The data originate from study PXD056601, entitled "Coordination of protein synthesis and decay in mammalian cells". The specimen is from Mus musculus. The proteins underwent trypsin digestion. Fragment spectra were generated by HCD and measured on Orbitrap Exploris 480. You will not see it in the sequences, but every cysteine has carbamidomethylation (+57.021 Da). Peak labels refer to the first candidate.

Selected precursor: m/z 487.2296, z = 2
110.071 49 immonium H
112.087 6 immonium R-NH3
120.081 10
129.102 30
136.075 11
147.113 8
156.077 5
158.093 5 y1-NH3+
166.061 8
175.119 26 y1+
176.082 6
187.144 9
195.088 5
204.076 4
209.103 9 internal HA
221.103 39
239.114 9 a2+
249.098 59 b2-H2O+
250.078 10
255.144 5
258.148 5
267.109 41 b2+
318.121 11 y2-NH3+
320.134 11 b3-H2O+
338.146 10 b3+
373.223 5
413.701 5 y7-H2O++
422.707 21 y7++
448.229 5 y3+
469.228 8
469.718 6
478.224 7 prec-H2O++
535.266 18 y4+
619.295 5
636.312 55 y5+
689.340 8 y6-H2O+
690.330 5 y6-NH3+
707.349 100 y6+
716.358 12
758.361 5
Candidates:
#1 EHATSLCR	99%
Formula: C38H64N14O14S
Error: -0.1 ppm
Matched intensity: 70%
Bond coverage: 6 of 7
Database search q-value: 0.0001
Organism: Mus musculus
Neutral mass: 972.445 Da